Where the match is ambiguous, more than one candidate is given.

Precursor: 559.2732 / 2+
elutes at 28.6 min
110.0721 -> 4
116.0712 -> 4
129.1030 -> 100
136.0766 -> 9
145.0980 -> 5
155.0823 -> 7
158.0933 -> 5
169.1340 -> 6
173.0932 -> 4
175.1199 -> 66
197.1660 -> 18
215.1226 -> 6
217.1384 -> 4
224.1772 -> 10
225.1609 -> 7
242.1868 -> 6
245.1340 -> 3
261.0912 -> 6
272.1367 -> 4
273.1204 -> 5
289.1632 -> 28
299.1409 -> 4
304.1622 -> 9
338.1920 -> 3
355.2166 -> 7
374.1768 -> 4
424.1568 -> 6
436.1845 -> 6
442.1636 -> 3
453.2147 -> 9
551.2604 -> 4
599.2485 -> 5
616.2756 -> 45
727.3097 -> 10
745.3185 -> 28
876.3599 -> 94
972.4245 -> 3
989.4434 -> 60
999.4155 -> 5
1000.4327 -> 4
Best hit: KLMEYYDR, 99%
Mods: none
Formula: C50H76N12O15S
Theoretical neutral mass: 1116.5274 Da
Precursor error: +4.0 ppm
Explained intensity: 66%
Bonds covered: 6 of 7
From protein: Malonate--CoA ligase ACSF3, mitochondrial (ACSF3, Q4G176)
Species: Homo sapiens
Residues whose order the peaks leave open: Y6-D7
Assigned peaks:
110.0721 -> 4 none
116.0712 -> 4 none
129.1030 -> 100 none
136.0766 -> 9 immonium Y
145.0980 -> 5 none
155.0823 -> 7 none
158.0933 -> 5 y1-NH3
169.1340 -> 6 none
173.0932 -> 4 none
175.1199 -> 66 y1
197.1660 -> 18 none
215.1226 -> 6 none
217.1384 -> 4 internal-LM-CO
224.1772 -> 10 b2-H2O
225.1609 -> 7 b2-NH3
242.1868 -> 6 b2
245.1340 -> 3 internal-LM
261.0912 -> 6 internal-ME
272.1367 -> 4 y2-H2O
273.1204 -> 5 y2-NH3
289.1632 -> 28 none
299.1409 -> 4 none
304.1622 -> 9 none
338.1920 -> 3 none
355.2166 -> 7 b3-H2O
374.1768 -> 4 internal-LME
424.1568 -> 6 internal-MEY
436.1845 -> 6 y3-NH3
442.1636 -> 3 internal-YYD
453.2147 -> 9 y3
551.2604 -> 4 none
599.2485 -> 5 y4-NH3
616.2756 -> 45 y4
727.3097 -> 10 y5-H2O
745.3185 -> 28 y5
876.3599 -> 94 y6
972.4245 -> 3 y7-NH3
989.4434 -> 60 y7
999.4155 -> 5 none
1000.4327 -> 4 none

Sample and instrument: The biological source of the sample is Homo sapiens. The peptide ions were fragmented by HCD.